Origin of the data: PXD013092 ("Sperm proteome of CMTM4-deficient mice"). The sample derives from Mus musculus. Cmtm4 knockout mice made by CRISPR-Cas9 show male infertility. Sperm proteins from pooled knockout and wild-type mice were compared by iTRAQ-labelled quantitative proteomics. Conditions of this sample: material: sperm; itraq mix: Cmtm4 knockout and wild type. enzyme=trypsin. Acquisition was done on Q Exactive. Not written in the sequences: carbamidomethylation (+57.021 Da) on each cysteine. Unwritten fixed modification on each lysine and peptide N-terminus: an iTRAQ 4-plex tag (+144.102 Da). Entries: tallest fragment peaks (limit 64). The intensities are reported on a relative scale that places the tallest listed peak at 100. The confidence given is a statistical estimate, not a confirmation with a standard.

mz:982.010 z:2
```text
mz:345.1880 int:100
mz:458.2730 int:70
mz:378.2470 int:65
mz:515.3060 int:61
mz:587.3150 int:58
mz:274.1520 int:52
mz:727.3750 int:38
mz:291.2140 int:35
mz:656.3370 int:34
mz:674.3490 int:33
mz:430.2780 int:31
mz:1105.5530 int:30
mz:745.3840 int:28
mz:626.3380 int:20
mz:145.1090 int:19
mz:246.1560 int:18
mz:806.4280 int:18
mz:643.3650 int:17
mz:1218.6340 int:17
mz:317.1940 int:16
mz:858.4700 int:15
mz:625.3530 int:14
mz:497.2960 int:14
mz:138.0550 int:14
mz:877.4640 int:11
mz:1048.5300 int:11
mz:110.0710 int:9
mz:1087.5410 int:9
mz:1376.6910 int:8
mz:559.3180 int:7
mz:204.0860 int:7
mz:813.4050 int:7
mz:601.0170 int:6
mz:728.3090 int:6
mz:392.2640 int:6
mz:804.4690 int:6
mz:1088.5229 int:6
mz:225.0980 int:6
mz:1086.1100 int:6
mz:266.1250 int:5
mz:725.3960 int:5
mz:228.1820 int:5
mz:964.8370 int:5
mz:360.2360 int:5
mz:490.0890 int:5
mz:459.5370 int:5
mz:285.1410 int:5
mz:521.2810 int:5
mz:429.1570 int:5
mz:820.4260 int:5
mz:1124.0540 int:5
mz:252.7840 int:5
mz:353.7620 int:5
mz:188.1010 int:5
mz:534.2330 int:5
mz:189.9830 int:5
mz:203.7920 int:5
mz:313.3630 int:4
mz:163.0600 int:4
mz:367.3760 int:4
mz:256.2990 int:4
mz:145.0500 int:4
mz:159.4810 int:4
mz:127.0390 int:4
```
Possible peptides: {"EAIESAIGGNAYQHSK": "secure"}
Chemical formula: C79[13C]6H135N23[15N]2O28
Calculated mass: 1962.0050 Da
Explained intensity: 84%
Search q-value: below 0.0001
Observed mass: 1962.005 Da
Fragment assignments: b2 (345.1880), b3 (458.2730), y2 (378.2470), y3 (515.3060), b4 (587.3150), b1 (274.1520), b6-H2O (727.3750), y1 (291.2140), b5-H2O (656.3370), b5 (674.3490), a3 (430.2780), y9 (1105.5530), b6 (745.3840), y4-NH3 (626.3380), whole tag (145.1090), a1 (246.1560), y5 (806.4280), y4 (643.3650), y10 (1218.6340), a2 (317.1940), b7 (858.4700), y4-H2O (625.3530), y3-H2O (497.2960), y6 (877.4640), y8 (1048.5300), immonium H (110.0710), y9-H2O (1087.5410), a4 (559.3180), y9-NH3 (1088.5229), int HS (225.0980), int QH (266.1250), y2-H2O (360.2360)